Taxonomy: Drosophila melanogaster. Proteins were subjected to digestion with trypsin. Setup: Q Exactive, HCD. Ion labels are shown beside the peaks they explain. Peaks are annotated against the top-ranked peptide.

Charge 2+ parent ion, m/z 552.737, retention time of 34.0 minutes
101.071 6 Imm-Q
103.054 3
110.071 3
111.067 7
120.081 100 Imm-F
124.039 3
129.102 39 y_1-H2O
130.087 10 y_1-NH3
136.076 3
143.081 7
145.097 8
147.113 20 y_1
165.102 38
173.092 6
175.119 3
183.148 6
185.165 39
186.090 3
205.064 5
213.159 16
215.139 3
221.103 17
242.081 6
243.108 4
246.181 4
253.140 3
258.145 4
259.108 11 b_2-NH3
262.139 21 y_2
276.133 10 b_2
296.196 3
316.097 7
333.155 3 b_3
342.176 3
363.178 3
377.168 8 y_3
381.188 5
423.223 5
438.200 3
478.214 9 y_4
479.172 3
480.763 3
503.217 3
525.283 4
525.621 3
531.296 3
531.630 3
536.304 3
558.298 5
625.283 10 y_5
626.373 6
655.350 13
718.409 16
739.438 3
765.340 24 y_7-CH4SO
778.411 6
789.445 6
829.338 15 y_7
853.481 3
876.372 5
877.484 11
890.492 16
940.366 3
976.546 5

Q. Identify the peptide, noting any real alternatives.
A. FQGM(ox)FTDDK
Posterior probability: 0.99

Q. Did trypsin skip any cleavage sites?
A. It has none.

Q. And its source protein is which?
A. LD23562p (EG:8D8.4, Q8MR29), residues 86 to 94.